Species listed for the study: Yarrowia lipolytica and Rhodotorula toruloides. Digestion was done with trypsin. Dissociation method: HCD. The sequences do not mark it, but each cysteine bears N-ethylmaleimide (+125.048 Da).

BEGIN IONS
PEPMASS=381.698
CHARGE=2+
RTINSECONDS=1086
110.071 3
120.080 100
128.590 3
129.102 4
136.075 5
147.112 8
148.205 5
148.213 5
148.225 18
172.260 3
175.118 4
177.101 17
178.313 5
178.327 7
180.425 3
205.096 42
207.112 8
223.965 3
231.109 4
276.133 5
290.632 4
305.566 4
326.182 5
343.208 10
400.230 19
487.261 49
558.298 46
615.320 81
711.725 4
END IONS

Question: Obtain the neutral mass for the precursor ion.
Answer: Using (m/z − 1.00728) × 2, the mass is 761.381 Da.

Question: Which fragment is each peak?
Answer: {"y1": 175.12, "y3": 343.21, "y4": 400.23, "y5": 487.26, "y6": 558.30, "y7": 615.32, "b2": 205.10, "b3": 276.13, "y3-NH3": 326.18, "a2": 177.10, "imm F": 120.08}

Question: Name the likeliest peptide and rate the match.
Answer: FGASGPAR
Conf.: almost certain, 99%
Other contenders: nothing close

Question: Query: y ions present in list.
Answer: y1, y3, y4, y5, y6 and y7.

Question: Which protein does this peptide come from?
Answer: Transketolase (AAT19DRAFT_15631, A0A2T0A7S1, Rhodotorula toruloides), residues 639 to 646 (shared; other genes: 1).

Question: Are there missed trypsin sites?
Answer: No, none.

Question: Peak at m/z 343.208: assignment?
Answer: m/z 343.208 is labelled y3, which refers to the last 3 residues (PAR), charge 1+.